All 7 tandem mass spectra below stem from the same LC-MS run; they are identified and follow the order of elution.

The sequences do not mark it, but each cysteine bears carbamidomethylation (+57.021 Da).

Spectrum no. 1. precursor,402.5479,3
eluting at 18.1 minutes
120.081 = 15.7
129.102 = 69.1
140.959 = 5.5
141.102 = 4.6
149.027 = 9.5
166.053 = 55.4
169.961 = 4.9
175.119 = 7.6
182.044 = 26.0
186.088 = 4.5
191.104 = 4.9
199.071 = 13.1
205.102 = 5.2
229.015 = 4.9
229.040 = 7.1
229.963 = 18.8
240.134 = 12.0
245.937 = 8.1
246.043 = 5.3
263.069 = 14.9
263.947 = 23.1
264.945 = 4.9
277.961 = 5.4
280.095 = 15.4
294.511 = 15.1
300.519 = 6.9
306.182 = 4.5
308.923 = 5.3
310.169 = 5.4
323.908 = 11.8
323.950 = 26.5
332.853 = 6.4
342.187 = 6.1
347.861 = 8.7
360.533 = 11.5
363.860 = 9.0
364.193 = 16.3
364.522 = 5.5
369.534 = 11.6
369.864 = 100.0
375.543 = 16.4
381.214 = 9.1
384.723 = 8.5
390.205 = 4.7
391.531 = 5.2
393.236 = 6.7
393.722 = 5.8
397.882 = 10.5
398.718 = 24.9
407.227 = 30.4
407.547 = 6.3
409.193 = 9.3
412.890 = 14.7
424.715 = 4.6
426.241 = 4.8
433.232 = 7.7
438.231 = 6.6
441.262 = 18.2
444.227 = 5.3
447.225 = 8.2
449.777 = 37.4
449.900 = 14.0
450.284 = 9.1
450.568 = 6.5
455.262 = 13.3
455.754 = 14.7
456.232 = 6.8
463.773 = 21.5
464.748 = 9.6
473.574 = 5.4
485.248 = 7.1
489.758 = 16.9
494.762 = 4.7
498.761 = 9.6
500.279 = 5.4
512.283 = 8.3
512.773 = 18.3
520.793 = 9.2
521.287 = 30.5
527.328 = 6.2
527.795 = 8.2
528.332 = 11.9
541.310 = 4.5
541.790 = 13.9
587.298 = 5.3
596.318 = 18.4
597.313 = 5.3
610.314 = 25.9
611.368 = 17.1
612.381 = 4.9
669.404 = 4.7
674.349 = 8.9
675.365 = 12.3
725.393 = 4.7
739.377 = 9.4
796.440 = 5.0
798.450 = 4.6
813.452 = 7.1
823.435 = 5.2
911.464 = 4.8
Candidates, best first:
1) KEKGGKNAINM[Oxidation]	90%
Elemental formula: C49H88N16O17S
Calculated mass: 1204.6234 Da
Precursor mass error: -1.3 ppm
Backbone bonds with an ion: 4 of 10
What each peak is: y1 166.053; b2-H2O 240.134; y2-NH3 263.069; y2 280.095; b6-NH3^2+ 306.182; precursor-CH4SO^3+ 381.214; b8-NH3^2+ 398.718; b8^2+ 407.227; b9-NH3^2+ 455.262; b9^2+ 463.773; b5 500.279; b10-NH3^2+ 512.283; b10^2+ 520.793; b7-NH3 725.393; b8 813.452

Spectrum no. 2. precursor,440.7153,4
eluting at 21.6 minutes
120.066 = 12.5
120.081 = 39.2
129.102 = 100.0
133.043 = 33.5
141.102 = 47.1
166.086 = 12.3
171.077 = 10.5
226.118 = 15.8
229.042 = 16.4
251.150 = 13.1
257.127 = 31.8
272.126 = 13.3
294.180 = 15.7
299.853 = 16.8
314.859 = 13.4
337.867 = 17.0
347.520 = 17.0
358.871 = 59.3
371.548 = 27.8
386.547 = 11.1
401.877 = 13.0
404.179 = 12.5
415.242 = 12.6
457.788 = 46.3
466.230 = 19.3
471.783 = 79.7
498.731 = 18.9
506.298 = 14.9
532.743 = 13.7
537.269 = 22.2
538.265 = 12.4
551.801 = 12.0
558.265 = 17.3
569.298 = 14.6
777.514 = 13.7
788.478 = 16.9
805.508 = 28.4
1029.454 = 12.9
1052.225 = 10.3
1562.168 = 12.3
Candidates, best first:
1) KEYHPDKNPNAGDKF	90%
Elemental formula: C78H114N22O25
Calculated mass: 1758.8325 Da
Precursor mass error: -0.3 ppm
Backbone bonds with an ion: 5 of 14
What each peak is: Imm-F 120.081; y1 166.086; y2 294.180; b3-NH3 404.179; y4 466.230; y5 537.269; b4 558.265

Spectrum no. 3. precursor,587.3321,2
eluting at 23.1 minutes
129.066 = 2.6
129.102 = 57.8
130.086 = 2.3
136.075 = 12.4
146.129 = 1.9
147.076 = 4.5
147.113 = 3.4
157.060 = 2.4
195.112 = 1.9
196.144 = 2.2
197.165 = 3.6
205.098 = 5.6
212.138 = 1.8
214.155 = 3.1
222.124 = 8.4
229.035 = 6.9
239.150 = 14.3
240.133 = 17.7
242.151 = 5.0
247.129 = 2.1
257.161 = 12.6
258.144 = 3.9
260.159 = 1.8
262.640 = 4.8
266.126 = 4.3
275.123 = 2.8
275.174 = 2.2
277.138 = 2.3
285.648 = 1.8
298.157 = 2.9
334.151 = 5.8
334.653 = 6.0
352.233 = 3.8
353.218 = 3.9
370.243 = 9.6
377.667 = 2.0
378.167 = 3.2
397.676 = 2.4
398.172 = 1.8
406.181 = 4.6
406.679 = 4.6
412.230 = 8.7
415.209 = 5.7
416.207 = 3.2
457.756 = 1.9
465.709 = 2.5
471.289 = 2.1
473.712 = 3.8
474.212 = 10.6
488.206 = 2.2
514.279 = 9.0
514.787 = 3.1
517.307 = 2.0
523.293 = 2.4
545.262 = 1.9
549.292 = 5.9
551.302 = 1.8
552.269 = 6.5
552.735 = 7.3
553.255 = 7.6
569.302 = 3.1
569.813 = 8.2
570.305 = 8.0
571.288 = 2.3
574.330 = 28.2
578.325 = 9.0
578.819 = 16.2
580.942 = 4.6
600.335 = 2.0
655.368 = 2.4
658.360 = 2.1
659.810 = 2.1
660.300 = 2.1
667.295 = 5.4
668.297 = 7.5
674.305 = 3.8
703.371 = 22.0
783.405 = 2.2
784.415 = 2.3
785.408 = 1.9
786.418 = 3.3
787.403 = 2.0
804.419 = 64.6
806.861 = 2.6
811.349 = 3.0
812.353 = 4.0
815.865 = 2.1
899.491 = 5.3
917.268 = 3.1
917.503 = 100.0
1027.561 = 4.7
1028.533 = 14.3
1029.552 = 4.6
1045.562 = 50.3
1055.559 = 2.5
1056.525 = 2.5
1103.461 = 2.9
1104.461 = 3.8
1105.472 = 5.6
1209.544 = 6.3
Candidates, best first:
1) KQLTEGTRLQ	99%
Elemental formula: C49H88N16O17
Calculated mass: 1172.6513 Da
Precursor mass error: -1.4 ppm
Backbone bonds with an ion: 8 of 9
What each peak is: y1-H2O 129.066; y1 147.076; b2-H2O 239.150; b2-NH3 240.133; y2-H2O 242.151; b2 257.161; y2 260.159; b3-H2O 352.233; b3-NH3 353.218; b3 370.243; b8^2+ 457.756; b4 471.289; y9-H2O^2+ 514.279; y4 517.307; y5 574.330; precursor-H2O^2+ 578.325; precursor-NH3^2+ 578.819; b5 600.335; y6 703.371; y7 804.419; y8-H2O 899.491; y8 917.503; y9-NH3 1028.533; y9 1045.562

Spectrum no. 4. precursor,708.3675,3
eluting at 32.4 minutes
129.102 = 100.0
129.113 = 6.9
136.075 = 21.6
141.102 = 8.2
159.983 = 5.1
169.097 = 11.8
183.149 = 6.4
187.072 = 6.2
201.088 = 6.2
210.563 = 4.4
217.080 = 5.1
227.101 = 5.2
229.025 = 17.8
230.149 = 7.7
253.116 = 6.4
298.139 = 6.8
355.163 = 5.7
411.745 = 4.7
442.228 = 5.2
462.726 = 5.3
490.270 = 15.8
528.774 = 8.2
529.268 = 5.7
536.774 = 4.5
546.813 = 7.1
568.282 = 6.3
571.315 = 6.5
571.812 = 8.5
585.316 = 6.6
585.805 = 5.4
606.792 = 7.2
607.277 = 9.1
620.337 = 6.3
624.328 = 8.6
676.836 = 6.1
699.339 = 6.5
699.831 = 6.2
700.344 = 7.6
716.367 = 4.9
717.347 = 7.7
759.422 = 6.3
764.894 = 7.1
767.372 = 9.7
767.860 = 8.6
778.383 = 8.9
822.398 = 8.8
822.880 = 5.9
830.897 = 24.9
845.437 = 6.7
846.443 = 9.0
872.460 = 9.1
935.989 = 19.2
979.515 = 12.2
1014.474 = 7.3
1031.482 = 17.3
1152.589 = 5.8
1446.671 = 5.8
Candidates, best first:
1) KTVKHGAGAEISTVHPEQYA	90%
Elemental formula: C93H147N27O30
Calculated mass: 2122.0807 Da
Precursor mass error: -0.0 ppm
Backbone bonds with an ion: 5 of 19
What each peak is: Imm-Y 136.075; b2 230.149; y2 253.116; int. PEQ 355.163; b10^2+ 490.270; b11^2+ 546.813; y5 607.277; b18^2+ 935.989; b10 979.515; y9 1031.482

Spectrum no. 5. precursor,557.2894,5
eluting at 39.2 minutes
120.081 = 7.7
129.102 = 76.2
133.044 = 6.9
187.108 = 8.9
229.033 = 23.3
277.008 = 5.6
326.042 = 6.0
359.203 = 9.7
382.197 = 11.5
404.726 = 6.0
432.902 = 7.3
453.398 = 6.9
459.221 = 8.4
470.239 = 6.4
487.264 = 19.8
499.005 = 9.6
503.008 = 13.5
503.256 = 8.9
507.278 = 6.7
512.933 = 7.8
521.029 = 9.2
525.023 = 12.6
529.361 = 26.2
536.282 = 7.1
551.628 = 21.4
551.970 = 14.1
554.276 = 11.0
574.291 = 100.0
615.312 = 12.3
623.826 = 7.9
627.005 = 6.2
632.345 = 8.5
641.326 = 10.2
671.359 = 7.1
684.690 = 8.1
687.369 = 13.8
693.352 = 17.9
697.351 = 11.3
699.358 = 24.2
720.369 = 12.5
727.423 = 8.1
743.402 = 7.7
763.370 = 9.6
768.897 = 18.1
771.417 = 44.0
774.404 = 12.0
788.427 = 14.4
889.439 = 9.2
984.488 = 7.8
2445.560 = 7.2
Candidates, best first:
1) KFQDLGVKNSEPSARHVDSLSQRSP	90%
Elemental formula: C118H192N38O40
Calculated mass: 2781.4158 Da
Precursor mass error: -1.9 ppm
Backbone bonds with an ion: 11 of 24
What each peak is: Imm-F 120.081; y3 359.203; int. KNSE 459.221; y4-NH3 470.239; y4 487.264; b9-NH3^2+ 507.278; y14^3+ 512.933; y10-H2O^2+ 554.276; y5 574.291; b5-NH3 615.312; b11^2+ 623.826; b5 632.345; y11^2+ 641.326; b6-H2O 671.359; y6 687.369; b19^3+ 699.358; y13^2+ 720.369; y14^2+ 768.897; b7-NH3 771.417; y7 774.404; b7 788.427; y8 889.439

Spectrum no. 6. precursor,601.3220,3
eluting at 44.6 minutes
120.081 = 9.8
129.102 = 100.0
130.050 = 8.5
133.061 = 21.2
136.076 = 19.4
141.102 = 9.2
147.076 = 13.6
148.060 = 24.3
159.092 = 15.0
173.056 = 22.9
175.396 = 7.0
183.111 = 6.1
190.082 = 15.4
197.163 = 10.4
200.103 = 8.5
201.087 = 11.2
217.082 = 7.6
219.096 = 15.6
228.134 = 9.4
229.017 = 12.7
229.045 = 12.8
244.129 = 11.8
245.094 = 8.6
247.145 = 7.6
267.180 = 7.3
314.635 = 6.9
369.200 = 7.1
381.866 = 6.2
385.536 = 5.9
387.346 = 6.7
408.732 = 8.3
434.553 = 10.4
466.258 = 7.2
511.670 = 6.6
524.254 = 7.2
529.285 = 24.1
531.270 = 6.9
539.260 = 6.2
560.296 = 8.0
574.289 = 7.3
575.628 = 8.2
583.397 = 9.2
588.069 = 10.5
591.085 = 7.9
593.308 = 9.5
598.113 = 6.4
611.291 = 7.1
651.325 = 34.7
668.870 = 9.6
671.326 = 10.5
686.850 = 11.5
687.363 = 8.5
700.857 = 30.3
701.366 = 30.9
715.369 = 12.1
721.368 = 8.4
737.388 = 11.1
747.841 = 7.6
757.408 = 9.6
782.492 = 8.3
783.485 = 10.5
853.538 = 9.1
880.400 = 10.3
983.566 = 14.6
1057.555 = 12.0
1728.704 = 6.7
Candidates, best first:
1) KRVKDSEDVPM[Oxidation]VLVGN	90%
Elemental formula: C76H132N22O26S
Calculated mass: 1800.9404 Da
Precursor mass error: +2.1 ppm
Backbone bonds with an ion: 6 of 15
What each peak is: y1 133.061; y2-NH3 173.056; y2 190.082; b9^2+ 529.285; b11^2+ 651.325; b12^2+ 700.857; b13^2+ 757.408; b9 1057.555

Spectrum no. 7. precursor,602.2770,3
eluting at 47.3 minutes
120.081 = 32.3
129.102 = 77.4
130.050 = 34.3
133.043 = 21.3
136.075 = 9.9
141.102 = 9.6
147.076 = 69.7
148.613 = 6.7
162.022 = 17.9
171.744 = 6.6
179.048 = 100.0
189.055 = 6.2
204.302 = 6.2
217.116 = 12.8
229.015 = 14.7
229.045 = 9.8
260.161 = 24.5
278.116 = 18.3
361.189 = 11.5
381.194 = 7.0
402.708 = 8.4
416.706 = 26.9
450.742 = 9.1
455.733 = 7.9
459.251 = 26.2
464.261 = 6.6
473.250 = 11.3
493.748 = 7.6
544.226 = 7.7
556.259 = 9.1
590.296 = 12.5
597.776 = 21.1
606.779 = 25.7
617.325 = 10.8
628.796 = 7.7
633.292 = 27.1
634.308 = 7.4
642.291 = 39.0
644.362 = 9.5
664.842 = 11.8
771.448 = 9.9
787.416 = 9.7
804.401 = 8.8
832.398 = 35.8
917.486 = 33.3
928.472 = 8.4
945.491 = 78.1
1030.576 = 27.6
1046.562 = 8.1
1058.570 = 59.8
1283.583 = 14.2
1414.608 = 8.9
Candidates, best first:
1) KSSEHINEGETAMLVC	90%
Elemental formula: C73H121N21O28S2
Calculated mass: 1803.8131 Da
Precursor mass error: -2.2 ppm
Backbone bonds with an ion: 6 of 15
What each peak is: Imm-C(cam) 133.043; y1 179.048; y2 278.116; b10^2+ 556.259; b11-H2O^2+ 597.776; b11^2+ 606.779; b12-H2O^2+ 633.292; b12^2+ 642.291; b12 1283.583; b13 1414.608

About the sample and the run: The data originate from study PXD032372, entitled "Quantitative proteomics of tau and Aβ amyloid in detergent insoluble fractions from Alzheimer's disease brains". This sample is of Homo sapiens origin. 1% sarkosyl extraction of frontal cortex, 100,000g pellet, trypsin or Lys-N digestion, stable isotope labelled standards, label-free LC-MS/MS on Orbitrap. Experimental condition: material: frontal cortex; clinical group: Alzheimer's disease. Protein cleavage by Lys-N. The spectra come from Orbitrap Eclipse, and fragmentation was by HCD.